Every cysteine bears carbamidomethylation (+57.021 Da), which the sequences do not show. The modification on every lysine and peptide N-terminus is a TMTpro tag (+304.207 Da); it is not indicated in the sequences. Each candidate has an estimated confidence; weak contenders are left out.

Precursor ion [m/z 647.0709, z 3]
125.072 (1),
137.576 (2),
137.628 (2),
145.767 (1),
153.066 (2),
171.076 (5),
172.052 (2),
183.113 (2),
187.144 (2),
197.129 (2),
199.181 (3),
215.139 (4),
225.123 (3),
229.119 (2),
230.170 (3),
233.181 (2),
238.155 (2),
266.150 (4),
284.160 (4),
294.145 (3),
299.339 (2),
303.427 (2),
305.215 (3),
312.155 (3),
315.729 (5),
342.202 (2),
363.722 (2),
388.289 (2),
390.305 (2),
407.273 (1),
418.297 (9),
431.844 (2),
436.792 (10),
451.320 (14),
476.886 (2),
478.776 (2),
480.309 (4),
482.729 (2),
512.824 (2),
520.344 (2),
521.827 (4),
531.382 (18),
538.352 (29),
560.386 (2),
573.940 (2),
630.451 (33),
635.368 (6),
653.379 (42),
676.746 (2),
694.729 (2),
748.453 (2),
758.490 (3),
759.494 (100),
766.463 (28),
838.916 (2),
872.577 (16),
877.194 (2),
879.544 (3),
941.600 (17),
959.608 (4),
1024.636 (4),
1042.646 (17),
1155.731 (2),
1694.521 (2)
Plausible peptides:
  ILVELSTLLDSK: almost certain
Chemical formula: C76[13C]14H157N15[15N]4O26; Theoretical neutral mass: 1938.1898 Da; Explained intensity: 78%; Bonds covered: 11 of 11; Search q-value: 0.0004; From protein: Myoferlin isoform X1 (MYOF, A0A9F2WFG4); Species: Python bivittatus; Order not fixed by the main ion series: none
Ion assignments:
* 759.494 = b4
* 653.379 = y3
* 630.451 = b3
* 538.352 = y2
* 766.463 = y4
* 531.382 = b2
* 1042.646 = b7-18
* 941.600 = b6-18
* 872.577 = b5
* 451.320 = y1
* 418.297 = b1
* 635.368 = y3-18
* 959.608 = b6
* 215.139 = int TL
* 879.544 = y5
* 305.215 = whole tag
* 748.453 = y4-18
* 1155.731 = b8-18
* 342.202 = int LVE
* 197.129 = int TL-18
* 229.119 = int VE
* 520.344 = y2-18
* 187.144 = int TL-28
* 390.305 = a1

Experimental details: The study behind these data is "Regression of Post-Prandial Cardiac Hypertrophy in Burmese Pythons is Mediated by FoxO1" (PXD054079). Source organism: Python bivittatus. Enzyme: trypsin. What were the spectra measured on? Q Exactive HF-X. Fragments with a clear isotope pattern were recalculated as singly charged ions.